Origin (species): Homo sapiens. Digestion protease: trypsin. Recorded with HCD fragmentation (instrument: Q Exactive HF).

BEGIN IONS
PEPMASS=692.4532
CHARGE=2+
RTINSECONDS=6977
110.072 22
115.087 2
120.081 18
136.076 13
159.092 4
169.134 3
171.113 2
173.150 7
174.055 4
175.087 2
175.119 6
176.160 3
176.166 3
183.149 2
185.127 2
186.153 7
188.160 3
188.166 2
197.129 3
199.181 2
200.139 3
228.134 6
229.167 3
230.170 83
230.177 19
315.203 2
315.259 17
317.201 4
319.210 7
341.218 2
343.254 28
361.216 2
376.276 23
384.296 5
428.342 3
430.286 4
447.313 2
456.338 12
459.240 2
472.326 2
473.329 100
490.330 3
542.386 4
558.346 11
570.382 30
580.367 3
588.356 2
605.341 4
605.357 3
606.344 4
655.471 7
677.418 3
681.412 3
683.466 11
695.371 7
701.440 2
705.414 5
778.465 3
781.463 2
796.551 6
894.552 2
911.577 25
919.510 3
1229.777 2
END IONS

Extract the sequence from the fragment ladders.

Converting the precursor at m/z 692.4532 (2+) to neutral mass gives 1382.892 Da.

y series (read from the C-terminus; start 19.018, water plus a proton):
y1 376.276: +357.258 = K(+229.16)
y2 473.329: +97.053 = P
y3 588.356: +115.027 = D
y4 701.440: +113.084 = L/I
Delta mass, final y ion to intact peptide (MH+): 682.46 = a gap (residues unknown)

b-ion ladder, read starting at the N-terminus, from a single proton (1.007):
b1 343.254: +342.247 = L/I with the terminal +229.16
b2 456.338: +113.084 = L/I
b3 570.382: +114.044 = N
b4 683.466: +113.084 = L/I
b5 796.551: +113.085 = L/I
b6 911.577: +115.026 = D
Taking water and the last b ion from MH+ leaves 454.31 = a gap (could be K(+229.16) + P, in either order)

For the matched peptide, [+229.1629]-LLNILDPK[+229.1629], the calculated mass is 1382.890 Da. The mass differences alone cannot distinguish L from I.

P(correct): 0.99
Assignments:
y2 473.33
whole tag 230.17
b3 570.38
b1 343.25
b6 911.58
y1 376.28
a1 315.26
b2 456.34
b4 683.47
a4 655.47
LN internal 228.13
b5 796.55
a3 542.39
a2 428.34
LN-CO internal 200.14
y4 701.44
y3 588.36
LNI internal 341.22
b6-NH3 894.55